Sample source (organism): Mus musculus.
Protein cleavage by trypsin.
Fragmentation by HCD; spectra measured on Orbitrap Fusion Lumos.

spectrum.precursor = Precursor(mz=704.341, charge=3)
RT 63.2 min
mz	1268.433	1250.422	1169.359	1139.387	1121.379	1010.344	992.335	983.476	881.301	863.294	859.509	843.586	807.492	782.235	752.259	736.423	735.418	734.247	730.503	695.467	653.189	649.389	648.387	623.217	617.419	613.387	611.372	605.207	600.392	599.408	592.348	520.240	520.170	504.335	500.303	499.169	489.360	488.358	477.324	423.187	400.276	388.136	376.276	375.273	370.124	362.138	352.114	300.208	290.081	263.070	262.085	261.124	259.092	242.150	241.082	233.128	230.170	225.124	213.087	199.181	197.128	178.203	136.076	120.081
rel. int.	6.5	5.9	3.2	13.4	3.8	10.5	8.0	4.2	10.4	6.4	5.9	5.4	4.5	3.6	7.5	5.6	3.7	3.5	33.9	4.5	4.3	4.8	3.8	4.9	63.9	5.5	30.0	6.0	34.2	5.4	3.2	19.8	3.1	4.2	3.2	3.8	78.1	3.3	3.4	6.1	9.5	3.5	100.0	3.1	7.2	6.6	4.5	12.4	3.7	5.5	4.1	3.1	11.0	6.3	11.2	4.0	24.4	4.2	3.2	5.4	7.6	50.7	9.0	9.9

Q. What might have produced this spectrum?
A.
#1 VDM(ox)TC(cam)EEEEELLQLK(tmt) (very high)

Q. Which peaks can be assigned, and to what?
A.
m/z 376.276: y1
m/z 489.360: y2
m/z 617.419: y3
m/z 730.503: y4
m/z 843.586: y5
m/z 362.138: b3
m/z 623.217: b5
m/z 752.259: b6
m/z 881.301: b7
m/z 1010.344: b8
m/z 1139.387: b9
m/z 1268.433: b10
m/z 599.408: y3-H2O
m/z 600.392: y3-NH3
m/z 605.207: b5-H2O
m/z 734.247: b6-H2O
m/z 863.294: b7-H2O
m/z 992.335: b8-H2O
m/z 1121.379: b9-H2O
m/z 1250.422: b10-H2O
m/z 241.082: int(EE-H2O)
m/z 242.150: int(LQ)
m/z 259.092: int(EE)
m/z 262.085: int(TC(cam))
m/z 263.070: int(DM(ox))
m/z 290.081: int(C(cam)E)
m/z 370.124: int(EEE-H2O)
m/z 388.136: int(EEE)
m/z 520.170: int(TC(cam)EE)
m/z 230.170: cleaved tag

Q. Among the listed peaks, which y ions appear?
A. y1, y2, y3, y4 and y5.

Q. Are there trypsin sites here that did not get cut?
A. Missed cleavages: none.